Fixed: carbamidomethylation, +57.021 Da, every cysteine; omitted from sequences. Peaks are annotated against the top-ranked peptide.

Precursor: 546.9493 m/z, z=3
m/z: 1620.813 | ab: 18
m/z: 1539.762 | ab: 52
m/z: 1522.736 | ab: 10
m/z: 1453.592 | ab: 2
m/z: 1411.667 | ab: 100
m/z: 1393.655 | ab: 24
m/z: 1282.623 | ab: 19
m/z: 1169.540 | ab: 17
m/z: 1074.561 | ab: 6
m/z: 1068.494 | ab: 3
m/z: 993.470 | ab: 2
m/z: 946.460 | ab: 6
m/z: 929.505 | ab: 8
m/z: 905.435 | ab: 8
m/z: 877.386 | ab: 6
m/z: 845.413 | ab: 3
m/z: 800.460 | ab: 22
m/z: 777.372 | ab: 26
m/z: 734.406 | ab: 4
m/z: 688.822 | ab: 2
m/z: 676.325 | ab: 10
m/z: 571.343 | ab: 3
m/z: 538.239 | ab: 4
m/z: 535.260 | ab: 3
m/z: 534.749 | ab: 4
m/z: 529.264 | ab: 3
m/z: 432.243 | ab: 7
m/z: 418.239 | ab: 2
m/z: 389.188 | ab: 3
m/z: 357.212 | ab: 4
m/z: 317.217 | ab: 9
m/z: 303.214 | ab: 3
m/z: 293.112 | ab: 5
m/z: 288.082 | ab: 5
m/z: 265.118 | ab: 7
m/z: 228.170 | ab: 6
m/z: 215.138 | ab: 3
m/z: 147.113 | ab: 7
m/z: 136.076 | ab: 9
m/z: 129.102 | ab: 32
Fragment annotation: y1-H2O = 129.102, Y immonium = 136.076, y1 = 147.113, internal-LT = 215.138, b2 = 228.170, internal-TY = 265.118, y2 = 303.214, b3 = 357.212, y6^2+ = 389.188, y3 = 418.239, y8^2+ = 534.749, b5 = 571.343, y5 = 676.325, b6 = 734.406, y6 = 777.372, y7 = 905.435, y8 = 1068.494, y9 = 1169.540, y10 = 1282.623, y11-H2O = 1393.655, y11 = 1411.667, y12-NH3 = 1522.736, y12 = 1539.762
Top candidate: VKELTYQTEEDRK
Match confidence: 99%
Modified residues: none
Monoisotopic mass: 1637.8261 Da
Error: +0.0 ppm
Explained intensity: 76%
Cleavages seen: 11 of 12
Observed mass: 1637.826 Da

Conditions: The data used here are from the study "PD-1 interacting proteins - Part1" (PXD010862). Sampled organism(s): Mus musculus. The proteins underwent trypsin digestion. For these measurements the instrument was Orbitrap Fusion Lumos. The peak lists were processed by MaxQuant, which moves fragments of known charge to their 1+ m/z.